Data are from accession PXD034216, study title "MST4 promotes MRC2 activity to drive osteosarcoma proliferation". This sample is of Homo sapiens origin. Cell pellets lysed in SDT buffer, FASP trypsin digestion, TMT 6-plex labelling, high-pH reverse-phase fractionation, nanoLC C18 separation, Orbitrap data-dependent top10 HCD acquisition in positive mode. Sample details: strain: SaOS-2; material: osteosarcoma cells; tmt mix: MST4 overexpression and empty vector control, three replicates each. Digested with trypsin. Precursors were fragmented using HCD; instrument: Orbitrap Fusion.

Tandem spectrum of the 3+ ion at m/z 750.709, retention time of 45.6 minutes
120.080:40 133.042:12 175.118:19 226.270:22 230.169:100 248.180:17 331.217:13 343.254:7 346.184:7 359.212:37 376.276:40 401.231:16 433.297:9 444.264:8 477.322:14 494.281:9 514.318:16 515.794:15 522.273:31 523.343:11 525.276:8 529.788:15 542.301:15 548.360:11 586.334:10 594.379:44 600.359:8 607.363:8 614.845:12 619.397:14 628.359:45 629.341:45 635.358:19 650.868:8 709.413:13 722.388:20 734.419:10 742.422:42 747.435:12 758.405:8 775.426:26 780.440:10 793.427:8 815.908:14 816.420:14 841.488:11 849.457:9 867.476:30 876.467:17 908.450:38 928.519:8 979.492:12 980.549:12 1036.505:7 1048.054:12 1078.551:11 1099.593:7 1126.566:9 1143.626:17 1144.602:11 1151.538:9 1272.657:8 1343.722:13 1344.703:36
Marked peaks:
  175.118 y1
  346.184 y3
  542.301 y5
  629.341 y6
  742.422 y7
  841.488 y8
  928.519 y9
  1099.593 y11
  401.231 b2
  514.318 b3
  628.359 b4
  775.426 b5
  876.467 b6
  1036.505 b7
  1151.538 b8
  525.276 y5-NH3
  758.405 b5-NH3
  747.435 a5
  120.080 imm(F)
  133.042 imm(C(cam))
  230.169 tag ion
Possible sequences:
#1 (+229.16)-GNLNFTC(+57.02)DGNSVISPVGNR	very strong
Mods: a TMT 6/10/11-plex tag on the N-terminus and carbamidomethylation on C7
Molecular formula: C91[13C]4H153N28[15N]O32S
Calculated monoisotopic mass: 2249.1062 Da
Share of listed intensity explained: 40%
Bonds covered: 14 of 18
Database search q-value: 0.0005
Organism: Homo sapiens
Precursor neutral mass: 2249.105 Da